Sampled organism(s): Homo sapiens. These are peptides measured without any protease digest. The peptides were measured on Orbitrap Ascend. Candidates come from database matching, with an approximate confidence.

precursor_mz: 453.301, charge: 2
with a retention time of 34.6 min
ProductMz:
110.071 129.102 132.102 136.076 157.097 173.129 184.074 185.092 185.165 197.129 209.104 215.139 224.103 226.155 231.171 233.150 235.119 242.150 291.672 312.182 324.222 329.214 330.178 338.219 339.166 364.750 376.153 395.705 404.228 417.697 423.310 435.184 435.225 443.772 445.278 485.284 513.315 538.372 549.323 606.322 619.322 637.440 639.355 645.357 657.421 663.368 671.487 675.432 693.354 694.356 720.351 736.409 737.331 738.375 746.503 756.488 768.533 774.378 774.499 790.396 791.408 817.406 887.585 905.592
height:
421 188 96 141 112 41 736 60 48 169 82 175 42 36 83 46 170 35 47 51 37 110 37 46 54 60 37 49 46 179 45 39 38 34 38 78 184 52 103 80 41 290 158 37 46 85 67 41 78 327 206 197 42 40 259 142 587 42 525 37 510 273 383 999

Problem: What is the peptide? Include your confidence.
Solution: HPKAKLVL
P(correct): 0.95

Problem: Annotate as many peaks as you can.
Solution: 905.592 [precursor+]; 768.533 [y7+]; 774.499 [b7+]; 110.071 [Imm-H]; 637.440 [int PKAKLV]; 746.503 [a7+]; 235.119 [b2+]; 756.488 [b7-H2O+]; 329.214 [b6-H2O++]; 132.102 [y1+]; 231.171 [y2+]; 671.487 [y6+]; 538.372 [int PKAKL]; 657.421 [b6-H2O+]; 338.219 [b6++]; 675.432 [b6+]